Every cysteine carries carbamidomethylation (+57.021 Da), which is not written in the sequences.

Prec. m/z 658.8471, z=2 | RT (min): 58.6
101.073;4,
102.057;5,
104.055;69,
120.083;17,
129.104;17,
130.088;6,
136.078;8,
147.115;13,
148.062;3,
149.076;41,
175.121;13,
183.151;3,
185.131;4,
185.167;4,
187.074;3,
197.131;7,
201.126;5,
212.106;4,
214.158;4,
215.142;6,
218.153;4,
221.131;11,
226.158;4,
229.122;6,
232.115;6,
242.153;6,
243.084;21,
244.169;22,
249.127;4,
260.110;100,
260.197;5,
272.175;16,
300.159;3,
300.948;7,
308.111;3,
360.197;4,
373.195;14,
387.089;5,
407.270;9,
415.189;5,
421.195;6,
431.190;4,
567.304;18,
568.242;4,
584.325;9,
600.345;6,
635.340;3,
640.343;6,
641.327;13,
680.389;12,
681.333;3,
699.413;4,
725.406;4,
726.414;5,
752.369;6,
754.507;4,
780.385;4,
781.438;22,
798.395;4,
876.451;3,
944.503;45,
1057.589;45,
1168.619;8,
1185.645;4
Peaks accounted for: 147.115: y1 +K | 260.197: y2 +L | 407.270: y3 +F | 567.304: y4 +C | 680.389: y5 +L | 781.438: y6 +T | 944.503: y7 +Y | 1057.589: y8 +I | 1185.645: y9 +Q | 260.110: b2 +MQ | 373.195: b3 +I | 129.104: y1-H2O | 130.088: y1-NH3 | 1168.619: y9-NH3 | 584.325: y9-H2O²⁺ | 243.084: b2-NH3 | 232.115: a2 | 197.131: TL-H2O internal | 214.158: QI-CO internal | 215.142: TL internal | 242.153: QI internal | 308.111: CF internal | 421.195: LCF internal | 101.073: Imm-Q | 104.055: Imm-M | 120.083: Imm-F | 136.078: Imm-Y
Shortlist: {"MQIYTLCFLK": "confident, 99%"}
PTMs: only the fixed ones | Theoretical neutral mass: 1315.6669 Da | Mass error: +9.7 ppm | Intensity explained: 66% | Cleavages seen: 9 of 9 | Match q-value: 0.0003 | Species: Carnobacterium maltaromaticum | Order not fixed by the main ion series: none

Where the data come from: Conditions of this sample: material: bacterial cells; medium: meat simulation medium; time: exponential growth phase. Proteolysis: trypsin. The mass spectrometer used was Q Exactive HF-X, with HCD as the fragmentation method.